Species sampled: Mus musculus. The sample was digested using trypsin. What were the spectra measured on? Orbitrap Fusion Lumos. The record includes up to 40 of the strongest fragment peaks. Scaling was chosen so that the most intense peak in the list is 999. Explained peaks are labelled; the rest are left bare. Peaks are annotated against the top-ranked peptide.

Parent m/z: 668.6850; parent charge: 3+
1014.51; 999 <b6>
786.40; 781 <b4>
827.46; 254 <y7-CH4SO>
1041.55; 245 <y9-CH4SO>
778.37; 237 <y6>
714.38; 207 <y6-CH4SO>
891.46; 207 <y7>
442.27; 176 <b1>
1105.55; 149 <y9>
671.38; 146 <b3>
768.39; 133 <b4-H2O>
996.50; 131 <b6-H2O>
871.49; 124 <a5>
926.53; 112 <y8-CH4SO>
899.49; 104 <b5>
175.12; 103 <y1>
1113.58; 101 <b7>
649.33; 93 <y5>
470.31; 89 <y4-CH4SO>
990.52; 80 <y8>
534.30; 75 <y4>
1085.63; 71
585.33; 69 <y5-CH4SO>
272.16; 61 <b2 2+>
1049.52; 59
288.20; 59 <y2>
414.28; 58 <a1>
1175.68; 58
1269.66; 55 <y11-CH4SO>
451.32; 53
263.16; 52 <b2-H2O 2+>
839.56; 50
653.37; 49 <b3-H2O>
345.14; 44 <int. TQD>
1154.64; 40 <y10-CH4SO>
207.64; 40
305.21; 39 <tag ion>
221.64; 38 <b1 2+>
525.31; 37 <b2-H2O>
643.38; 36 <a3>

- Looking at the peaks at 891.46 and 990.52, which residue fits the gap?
  The spacing comes out at 99.06. That corresponds to valine (V), residue mass 99.07.

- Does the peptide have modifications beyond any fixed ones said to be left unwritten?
  Yep: a TMTpro tag on the N-terminus and oxidation on M12.

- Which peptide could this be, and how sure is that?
  1. (+304.21)-HTQDIDVIEDVM(+15.99)LR	confident

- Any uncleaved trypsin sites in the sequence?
  Missed sites: 0.